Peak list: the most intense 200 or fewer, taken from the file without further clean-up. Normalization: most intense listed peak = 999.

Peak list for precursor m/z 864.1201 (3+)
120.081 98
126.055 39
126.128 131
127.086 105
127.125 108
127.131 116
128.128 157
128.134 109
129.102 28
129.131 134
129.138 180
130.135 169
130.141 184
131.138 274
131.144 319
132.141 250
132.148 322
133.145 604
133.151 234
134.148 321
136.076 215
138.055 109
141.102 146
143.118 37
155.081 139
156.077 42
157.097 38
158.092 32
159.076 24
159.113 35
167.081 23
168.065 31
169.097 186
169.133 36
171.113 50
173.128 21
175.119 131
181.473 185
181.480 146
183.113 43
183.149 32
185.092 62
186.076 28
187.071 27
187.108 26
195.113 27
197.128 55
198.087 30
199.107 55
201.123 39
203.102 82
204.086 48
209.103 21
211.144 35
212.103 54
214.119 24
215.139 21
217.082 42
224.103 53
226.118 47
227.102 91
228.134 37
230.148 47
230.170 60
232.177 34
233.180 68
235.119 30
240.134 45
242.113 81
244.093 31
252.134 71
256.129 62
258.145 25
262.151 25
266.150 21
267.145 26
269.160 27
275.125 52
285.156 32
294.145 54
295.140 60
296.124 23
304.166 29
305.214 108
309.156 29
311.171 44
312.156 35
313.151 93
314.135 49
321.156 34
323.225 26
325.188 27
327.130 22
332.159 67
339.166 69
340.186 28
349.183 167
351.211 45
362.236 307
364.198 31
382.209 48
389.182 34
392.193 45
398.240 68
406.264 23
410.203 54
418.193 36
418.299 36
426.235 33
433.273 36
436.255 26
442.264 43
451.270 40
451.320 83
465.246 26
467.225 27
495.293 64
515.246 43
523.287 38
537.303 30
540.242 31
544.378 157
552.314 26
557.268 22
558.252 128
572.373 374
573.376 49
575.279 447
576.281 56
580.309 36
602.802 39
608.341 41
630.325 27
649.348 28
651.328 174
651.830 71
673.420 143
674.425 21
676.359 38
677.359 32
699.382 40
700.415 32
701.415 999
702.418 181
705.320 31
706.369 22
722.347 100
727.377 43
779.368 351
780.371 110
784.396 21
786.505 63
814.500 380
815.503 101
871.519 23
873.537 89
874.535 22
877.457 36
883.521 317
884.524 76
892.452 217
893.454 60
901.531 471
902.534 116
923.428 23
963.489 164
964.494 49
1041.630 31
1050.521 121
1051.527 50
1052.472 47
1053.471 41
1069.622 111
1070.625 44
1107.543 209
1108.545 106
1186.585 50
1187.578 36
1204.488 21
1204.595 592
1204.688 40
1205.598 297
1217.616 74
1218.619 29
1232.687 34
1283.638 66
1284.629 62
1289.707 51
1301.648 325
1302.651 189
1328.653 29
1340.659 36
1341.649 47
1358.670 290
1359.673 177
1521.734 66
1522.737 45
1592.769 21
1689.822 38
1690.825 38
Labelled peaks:
701.415  b(4)
133.145  reporter
1204.595  y(12)
901.531  b(6)
575.279  y(5)
814.500  b(5)
572.373  b(3)
779.368  y(7)
1301.648  y(13)
132.148  reporter
134.148  reporter
131.144  reporter
883.521  b(6)-H2O
362.236  b(1)
1205.598  y(12)+i
1358.670  y(14)
131.138  reporter
132.141  reporter
133.151  reporter
892.452  y(8)
136.076  imm. Y
1107.543  y(11)
1302.651  y(13)+i
169.097  int. PA
130.141  reporter
702.418  b(4)+i
129.138  reporter
1359.673  y(14)+i
651.328  y(13)^2
130.135  reporter
349.183  y(3)
963.489  y(9)
544.378  a(3)
128.128  reporter
141.102  int. PA-CO
673.420  a(4)
155.081  int. GP
129.131  reporter
175.119  y(1)
126.128  reporter
558.252  y(5)-NH3
1050.521  y(10)
127.131  reporter
902.534  b(6)+i
1069.622  b(8)
780.371  y(7)+i
128.134  reporter
127.125  reporter
305.214  cleaved tag
1108.545  y(11)+i
127.086  int. GP-CO
815.503  b(5)+i
722.347  y(6)
120.081  imm. F
313.151  int. PGSA
227.102  int. PE
873.537  a(6)
242.113  int. PGS
884.524  b(6)-H2O+i
651.830  y(13)^2+i
252.134  int. GPP
339.166  int. PPGS
332.159  y(3)-NH3
1521.734  y(15)
1283.638  y(13)-H2O
786.505  a(5)
256.129  int. SPA
185.092  int. SP
893.454  y(8)+i
576.281  y(5)+i
199.107  int. PE-CO
410.203  int. PPGSA
224.103  int. PGS-H2O
1289.707  b(10)
1051.527  y(10)+i
1186.585  y(12)-H2O
171.113  int. LG
573.376  b(3)+i
964.494  y(9)+i
314.135  int. PES
1341.649  y(14)-NH3
1522.737  y(15)+i
1070.625  b(8)+i
183.113  int. LS-H2O
217.082  int. ES
1204.688  a(9)
602.802  y(12)^2
201.123  int. LS
1689.822  y(17)
157.097  int. SP-CO
523.287  int. PPGSAL
1690.825  y(17)+i
143.118  int. LG-CO
1340.659  y(14)-H2O
1187.578  y(12)-H2O+i
211.144  int. PL
389.182  int. PAYG
1232.687  b(9)
426.235  int. PGSAL
183.149  int. PL-CO
158.092  y(1)-NH3
1041.630  a(8)
705.320  y(6)-NH3
309.156  int. GPPG
340.186  int. PLE
195.113  int. PP
262.151  y(2)
159.076  int. SA
167.081  int. SP-H2O
296.124  int. PES-H2O
874.535  a(6)+i
557.268  y(5)-H2O
1592.769  y(16)
674.425  a(4)+i
173.128  int. LS-CO
Peptide: (tmtpro)-GPLELSPAYGPPGSALGFPESSR
Estimated confidence: 99%
Alternatives: nothing close
PTMs: a TMTpro tag on the N-terminus
Theoretical neutral mass: 2589.3400 Da
Precursor mass error: -0.6 ppm
Intensity explained: 81%
Bonds covered: 20 of 22
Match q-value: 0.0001
Protein match: Protein transport protein Sec16A (Sec16a, E9QAT4)
Residues: 1990-2012
Taxon: Mus musculus
Order taken from the database: P2-L3, P19-E20

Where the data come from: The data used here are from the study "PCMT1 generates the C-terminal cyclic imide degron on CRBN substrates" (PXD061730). Species in the dataset: Homo sapiens and Mus musculus. Conditions of this sample: run type: fraction series; material: hippocampus; tmt channels: wild type and Crbn knockout mice (4 each); fraction: 14. Cleaved with trypsin. Mass spectrometer: Orbitrap Eclipse. Fragmentation method: HCD.